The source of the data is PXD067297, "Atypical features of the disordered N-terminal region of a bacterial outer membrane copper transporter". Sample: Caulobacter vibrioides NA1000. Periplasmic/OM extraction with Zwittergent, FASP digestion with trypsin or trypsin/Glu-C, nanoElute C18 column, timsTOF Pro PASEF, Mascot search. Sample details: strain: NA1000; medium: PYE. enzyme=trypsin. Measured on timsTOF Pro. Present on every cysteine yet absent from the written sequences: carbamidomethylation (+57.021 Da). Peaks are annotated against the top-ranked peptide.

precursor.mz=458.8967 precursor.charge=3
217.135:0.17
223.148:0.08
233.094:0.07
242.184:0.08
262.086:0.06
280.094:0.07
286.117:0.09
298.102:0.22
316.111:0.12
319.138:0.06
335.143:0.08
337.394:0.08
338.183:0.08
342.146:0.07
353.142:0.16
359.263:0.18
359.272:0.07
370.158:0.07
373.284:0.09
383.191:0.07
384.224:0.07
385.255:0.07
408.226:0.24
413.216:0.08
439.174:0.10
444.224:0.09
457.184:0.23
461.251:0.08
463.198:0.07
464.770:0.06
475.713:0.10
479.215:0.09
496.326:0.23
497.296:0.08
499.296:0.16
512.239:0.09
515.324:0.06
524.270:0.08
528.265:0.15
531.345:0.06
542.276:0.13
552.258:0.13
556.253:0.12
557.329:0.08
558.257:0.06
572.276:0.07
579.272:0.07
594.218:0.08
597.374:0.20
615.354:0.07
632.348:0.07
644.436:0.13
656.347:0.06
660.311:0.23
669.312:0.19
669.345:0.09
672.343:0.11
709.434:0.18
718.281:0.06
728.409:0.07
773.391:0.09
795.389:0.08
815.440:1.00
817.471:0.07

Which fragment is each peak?
y3 359.26
y4 496.33
y5 597.37
y6 728.41
y7 815.44
y7++ 408.23
y8++ 464.77
b3 316.11
b10++ 558.26
y2-H2O 242.18
b3-H2O 298.10
internal THV 338.18
internal SMTH 457.18

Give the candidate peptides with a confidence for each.
EGEMLSMTHVLK (confidence 99%)